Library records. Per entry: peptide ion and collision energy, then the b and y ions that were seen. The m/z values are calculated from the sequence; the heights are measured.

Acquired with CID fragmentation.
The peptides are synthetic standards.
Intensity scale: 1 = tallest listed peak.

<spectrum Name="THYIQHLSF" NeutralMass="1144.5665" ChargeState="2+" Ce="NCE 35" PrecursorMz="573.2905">
<moz>166.086 239.114 252.134 253.118 316.164 322.164 366.202 372.706 390.693 402.177 447.235 454.237 490.751 503.261 515.261 522.767 631.320 643.320 744.404 780.379 893.463 907.467 980.495</moz>
<relInt>0.05 0.18 0.01 0.17 0.01 0.01 0.02 0.02 0.24 0.13 0.51 0.04 1.00 0.14 0.09 0.08 0.04 0.05 0.10 0.12 0.12 0.29 0.06</relInt>
<annotation>"y1" "b2" "y4^2+" "y2" "y5^2+" "b5^2+" "y3" "y6^2+" "b6^2+" "b3" "b7^2+" "y7^2+" "b8^2+" "y4" "b4" "y8^2+" "y5" "b5" "y6" "b6" "b7" "y7" "b8"</annotation>
</spectrum>

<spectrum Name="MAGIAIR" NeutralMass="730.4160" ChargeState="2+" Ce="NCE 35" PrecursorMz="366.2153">
<moz>175.119 203.085 236.666 260.106 265.176 288.203 300.695 359.240 373.190 444.228 472.324 529.346 557.312 600.383</moz>
<relInt>0.27 0.37 0.01 0.07 0.01 0.04 0.01 0.37 0.07 0.02 0.05 1.00 0.01 0.33</relInt>
<annotation>"y1" "b2" "y4^2+" "b3" "y5^2+" "y2" "y6^2+" "y3" "b4" "b5" "y4" "y5" "b6" "y6"</annotation>
</spectrum>

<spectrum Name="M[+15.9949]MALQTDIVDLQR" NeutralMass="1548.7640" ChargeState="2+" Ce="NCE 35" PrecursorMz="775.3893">
<moz>279.083 303.178 350.120 372.224 416.262 463.204 480.261 531.289 544.291 591.263 600.833 630.357 636.351 692.311 701.872 743.441 807.338 858.468 920.422 959.516 1019.490 1087.574 1134.517 1200.658 1247.601 1271.695 1375.660 1402.736</moz>
<relInt>0.19 0.13 0.39 0.01 0.29 0.30 0.02 0.84 0.02 0.23 0.01 0.54 0.02 0.10 0.03 0.68 0.13 0.47 0.18 1.00 0.29 0.95 0.14 0.25 0.08 0.53 0.08 0.01</relInt>
<annotation>"b2" "y2" "b3" "y6^2+" "y3" "b4" "y8^2+" "y4" "y9^2+" "b5" "y10^2+" "y5" "y11^2+" "b6" "y12^2+" "y6" "b7" "y7" "b8" "y8" "b9" "y9" "b10" "y10" "b11" "y11" "b12" "y12"</annotation>
</spectrum>

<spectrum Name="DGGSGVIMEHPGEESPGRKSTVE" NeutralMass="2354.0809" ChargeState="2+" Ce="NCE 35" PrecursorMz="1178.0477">
<moz>348.177 374.131 435.209 473.199 563.304 569.253 586.283 638.312 686.839 698.296 717.324 719.405 755.368 776.426 790.338 819.890 846.366 873.479 885.410 896.900 941.952 960.511 960.947 983.425 991.486 1004.463 1019.997 1054.987 1063.513 1080.478 1089.553 1092.024 1104.521 1120.534 1137.499 1218.596 1266.542 1275.618 1372.670 1395.584 1482.617 1509.729 1579.669 1636.691 1638.772 1769.812 1792.792 1882.896 1920.887</moz>
<relInt>0.01 0.01 0.01 0.01 0.02 0.01 0.01 0.01 0.02 0.01 0.01 0.01 0.02 0.02 0.01 0.01 0.03 0.12 0.04 0.01 0.10 0.19 0.19 0.24 0.02 0.01 0.04 0.04 0.09 0.02 0.11 0.05 0.22 1.00 0.02 0.02 0.05 0.06 0.55 0.06 0.04 0.16 0.01 0.01 0.04 0.05 0.01 0.02 0.01</relInt>
<annotation>"y3" "b5" "y4" "b6" "y5" "b12^2+" "b7" "y12^2+" "y13^2+" "b14^2+" "b8" "y6" "y14^2+" "y7" "b16^2+" "y15^2+" "b9" "y8" "y16^2+" "b18^2+" "y17^2+" "y9" "b19^2+" "b10" "y18^2+" "b20^2+" "y19^2+" "b21^2+" "y20^2+" "b11" "y10" "y21^2+" "b22^2+" "y22^2+" "b12" "y11" "b13" "y12" "y13" "b14" "b15" "y14" "b16" "b17" "y15" "y16" "b18" "y17" "b19"</annotation>
</spectrum>

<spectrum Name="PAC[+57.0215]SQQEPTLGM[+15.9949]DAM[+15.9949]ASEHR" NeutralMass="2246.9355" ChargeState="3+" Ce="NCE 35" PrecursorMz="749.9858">
<moz>221.114 264.630 300.148 312.178 329.128 373.666 409.185 416.160 441.220 466.698 528.253 540.216 544.218 568.727 599.290 625.269 672.277 724.319 788.840 801.320 817.362 852.869 898.372 916.899 932.389 960.415 999.420 1037.419 1040.430 1075.949 1079.424 1112.504 1136.446 1169.526 1249.530 1316.561 1350.578 1431.588 1447.630 1502.625 1576.673 1704.732</moz>
<relInt>0.01 0.01 0.01 0.16 0.14 0.06 0.10 0.07 0.10 0.04 0.22 0.07 0.14 0.29 0.32 0.17 0.25 1.00 0.21 0.57 0.17 0.26 0.03 0.13 0.17 0.58 0.16 0.12 0.57 0.15 0.04 0.16 0.23 0.05 0.03 0.01 0.01 0.04 0.05 0.02 0.01 0.01</relInt>
<annotation>"y3^2+" "y4^2+" "y5^2+" "y2" "b3" "y6^2+" "y7^2+" "b4" "y3" "y8^2+" "y4" "y9^2+" "b5" "y10^2+" "y5" "y11^2+" "b6" "y13^2+" "y14^2+" "b7" "y7" "y15^2+" "b8" "y16^2+" "y8" "y17^2+" "b9" "b19^2+" "y18^2+" "y19^2+" "y9" "b10" "y10" "b11" "y11" "b12" "y12" "b13" "y13" "b14" "y14" "y15"</annotation>
</spectrum>

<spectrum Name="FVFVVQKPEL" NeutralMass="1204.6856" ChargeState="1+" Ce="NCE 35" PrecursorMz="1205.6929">
<moz>358.197 394.213 486.292 493.281 592.349 614.351 713.419 720.408 812.488 848.503 945.556 959.556 1058.625 1074.598</moz>
<relInt>0.09 0.46 0.30 0.95 1.00 0.23 0.14 0.88 0.08 0.47 0.12 0.12 0.01 0.31</relInt>
<annotation>"y3" "b3" "y4" "b4" "b5" "y5" "y6" "b6" "y7" "b7" "b8" "y8" "y9" "b9"</annotation>
</spectrum>

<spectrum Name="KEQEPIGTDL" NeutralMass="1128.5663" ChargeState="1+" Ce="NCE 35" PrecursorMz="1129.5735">
<moz>386.203 405.198 515.246 518.282 612.299 615.335 725.383 744.377 782.404 872.436 883.452 998.479 1001.479</moz>
<relInt>0.02 0.02 0.22 0.03 0.01 0.63 0.35 0.10 0.12 0.08 0.27 1.00 0.03</relInt>
<annotation>"b3" "y4" "b4" "y5" "b5" "y6" "b6" "y7" "b7" "y8" "b8" "b9" "y9"</annotation>
</spectrum>

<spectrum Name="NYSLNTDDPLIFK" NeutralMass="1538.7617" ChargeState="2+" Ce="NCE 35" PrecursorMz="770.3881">
<moz>278.114 294.181 365.146 366.718 407.265 424.232 478.230 520.349 531.777 588.319 592.273 617.402 693.320 713.367 732.429 808.347 847.456 923.374 948.504 1020.427 1062.547 1133.511 1175.631 1246.595 1262.663 1393.663 1425.726</moz>
<relInt>0.18 0.29 0.23 0.01 0.09 0.04 0.06 0.02 0.04 0.03 0.12 0.52 0.10 0.15 0.38 0.10 0.37 0.28 0.42 0.01 1.00 0.09 0.46 0.46 0.59 0.16 0.01</relInt>
<annotation>"b2" "y2" "b3" "y6^2+" "y3" "y7^2+" "b4" "y4" "y9^2+" "y10^2+" "b5" "y5" "b6" "y12^2+" "y6" "b7" "y7" "b8" "y8" "b9" "y9" "b10" "y10" "b11" "y11" "b12" "y12"</annotation>
</spectrum>

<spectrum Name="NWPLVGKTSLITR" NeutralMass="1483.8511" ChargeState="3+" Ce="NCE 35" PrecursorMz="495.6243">
<moz>175.119 195.129 276.167 295.187 301.130 345.711 389.251 398.182 398.229 438.269 448.753 487.803 502.335 511.266 544.345 548.811 589.367 592.872 605.353 610.335 655.877 667.356 685.911 690.414 795.451 818.509 875.531 896.499 974.599 983.531 1087.683 1096.615</moz>
<relInt>0.01 0.01 0.01 0.01 0.11 0.01 0.01 0.01 0.01 0.02 0.01 0.02 0.01 0.01 0.02 0.01 0.01 1.00 0.01 0.01 0.01 0.01 0.02 0.03 0.01 0.01 0.01 0.01 0.01 0.01 0.01 0.01</relInt>
<annotation>"y1" "y3^2+" "y2" "y5^2+" "b2" "y6^2+" "y3" "b3" "b7^2+" "y8^2+" "b8^2+" "y9^2+" "y4" "b4" "y10^2+" "b10^2+" "y5" "y11^2+" "b11^2+" "b5" "b12^2+" "b6" "y12^2+" "y6" "b7" "y7" "y8" "b8" "y9" "b9" "y10" "b10"</annotation>
</spectrum>

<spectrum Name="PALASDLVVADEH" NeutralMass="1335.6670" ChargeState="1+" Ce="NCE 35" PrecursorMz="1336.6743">
<moz>400.146 440.250 471.183 555.277 570.252 668.361 669.320 767.430 782.404 866.498 897.431 937.535 984.463 1052.562 1055.500 1168.584 1181.605 1239.622</moz>
<relInt>0.02 0.08 0.06 0.34 0.26 0.37 0.24 0.98 0.40 1.00 0.11 0.42 0.18 0.96 0.23 0.20 0.71 0.04</relInt>
<annotation>"y3" "b5" "y4" "b6" "y5" "b7" "y6" "b8" "y7" "b9" "y8" "b10" "y9" "b11" "y10" "y11" "b12" "y12"</annotation>
</spectrum>